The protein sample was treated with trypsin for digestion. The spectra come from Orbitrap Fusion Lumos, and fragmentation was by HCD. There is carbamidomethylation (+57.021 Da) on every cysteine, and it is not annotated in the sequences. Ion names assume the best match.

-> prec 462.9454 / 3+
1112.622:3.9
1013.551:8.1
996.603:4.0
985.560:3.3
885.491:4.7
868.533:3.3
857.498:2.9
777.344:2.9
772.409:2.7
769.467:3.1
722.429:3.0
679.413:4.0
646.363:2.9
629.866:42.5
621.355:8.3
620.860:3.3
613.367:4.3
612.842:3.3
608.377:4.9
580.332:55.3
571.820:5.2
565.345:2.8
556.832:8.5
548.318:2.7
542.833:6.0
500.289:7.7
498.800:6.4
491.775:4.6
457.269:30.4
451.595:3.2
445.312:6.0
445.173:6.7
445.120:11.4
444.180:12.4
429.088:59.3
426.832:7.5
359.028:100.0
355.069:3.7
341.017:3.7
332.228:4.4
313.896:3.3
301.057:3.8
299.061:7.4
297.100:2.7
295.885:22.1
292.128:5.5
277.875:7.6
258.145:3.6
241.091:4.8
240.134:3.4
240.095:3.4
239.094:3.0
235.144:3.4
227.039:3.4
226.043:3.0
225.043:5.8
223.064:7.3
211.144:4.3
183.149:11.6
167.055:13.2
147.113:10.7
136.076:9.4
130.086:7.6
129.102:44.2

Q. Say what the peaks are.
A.
y1-H2O 129.102
y1-NH3 130.086
immonium Y 136.076
y1 147.113
b2-NH3 211.144
y2-NH3 258.145
prec-NH3^3 457.269
b8-NH3^2 491.775
y8^2 498.800
b8^2 500.289
b9-NH3^2 548.318
b9^2 556.832
y9-NH3^2 571.820
y9^2 580.332
y5 613.367
b10^2 620.860
y10-NH3^2 621.355
y10^2 629.866
y6 769.467
y7 868.533

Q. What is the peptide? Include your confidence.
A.
#1 KVYQVRPQLQK, 99%